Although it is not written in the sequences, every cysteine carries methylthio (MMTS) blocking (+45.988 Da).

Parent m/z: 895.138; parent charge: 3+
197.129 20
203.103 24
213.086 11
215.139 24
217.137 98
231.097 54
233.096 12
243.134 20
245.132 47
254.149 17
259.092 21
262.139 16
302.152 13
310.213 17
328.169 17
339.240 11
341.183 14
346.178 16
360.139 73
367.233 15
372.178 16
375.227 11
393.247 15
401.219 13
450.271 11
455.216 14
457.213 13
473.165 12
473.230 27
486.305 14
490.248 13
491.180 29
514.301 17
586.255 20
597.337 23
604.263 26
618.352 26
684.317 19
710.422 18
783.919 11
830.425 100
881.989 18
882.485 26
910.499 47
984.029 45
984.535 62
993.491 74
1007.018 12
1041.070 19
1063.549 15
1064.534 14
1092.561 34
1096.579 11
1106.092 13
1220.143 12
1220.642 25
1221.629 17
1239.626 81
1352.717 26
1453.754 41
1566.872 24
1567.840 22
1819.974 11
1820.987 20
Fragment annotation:
197.129  internal PV
203.103  internal TE-CO
213.086  internal PD
215.139  internal LT
217.137  a(2)
231.097  internal TE
233.096  internal MT
243.134  internal EI
245.132  b(2)
254.149  internal GPV
259.092  internal EE
262.139  y(2)
302.152  internal FGP
310.213  internal PVL
328.169  b(3)-H2O
341.183  internal PDK
346.178  b(3)
360.139  internal TEE
367.233  internal GPVL
372.178  internal EEI
375.227  y(3)
401.219  internal FGPV
457.213  b(4)-H2O
473.230  y(4)-NH3
490.248  y(4)
491.180  internal MTEE
586.255  b(5)-H2O
604.263  b(5)
618.352  y(5)
684.317  internal PDKDLD
783.919  y(13)++
830.425  y(7)
881.989  y(15)++
882.485  y(15)++ 13C
910.499  y(16)++
984.029  y(17)++
984.535  y(17)++ 13C
993.491  y(8)
1092.561  y(9)
1096.579  y(19)-NH3++
1220.143  y(21)++
1220.642  y(21)++ 13C
1221.629  y(10)-H2O
1239.626  y(10)
1352.717  y(11)
1453.754  y(12)
1566.872  y(13)
1819.974  y(16)
1820.987  y(16) 13C
Possible identities: {"IMTEEIFGPVLTIFVYPDKDLDK": 0.99}
Molecular formula: C126H195N25O37S; Theoretical neutral mass: 2682.3866 Da; Intensity explained: 86%; Bond coverage: 17 of 22; Protein's organism: Diaphorina citri; Precursor neutral mass: 2682.392 Da; Residues whose order the peaks leave open: I1-M2, P9-V10, P17-D18, D22-K23

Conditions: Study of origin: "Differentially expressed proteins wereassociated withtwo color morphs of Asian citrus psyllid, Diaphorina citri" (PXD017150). Organism(s): Diaphorina citri. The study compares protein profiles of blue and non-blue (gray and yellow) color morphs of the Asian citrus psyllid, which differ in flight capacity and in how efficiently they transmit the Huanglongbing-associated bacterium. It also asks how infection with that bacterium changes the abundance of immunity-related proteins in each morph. The proteins had been digested by trypsin. Acquired on Q Exactive.